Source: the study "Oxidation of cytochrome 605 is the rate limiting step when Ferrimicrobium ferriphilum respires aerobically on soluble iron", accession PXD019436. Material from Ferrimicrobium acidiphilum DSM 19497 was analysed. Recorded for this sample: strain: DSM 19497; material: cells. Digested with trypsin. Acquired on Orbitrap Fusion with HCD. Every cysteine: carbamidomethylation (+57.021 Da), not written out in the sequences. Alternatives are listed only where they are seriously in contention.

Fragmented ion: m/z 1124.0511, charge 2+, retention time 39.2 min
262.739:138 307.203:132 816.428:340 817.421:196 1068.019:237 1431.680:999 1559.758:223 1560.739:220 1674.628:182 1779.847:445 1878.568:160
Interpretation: LPSAVGYQPTLADEMGALQ(+0.98)ER - about even
Neutral mass: 2246.088 Da
Interpreted peaks: [(816.428, "b8"), (1431.680, "y13"), (1559.758, "y14"), (1779.847, "y16")]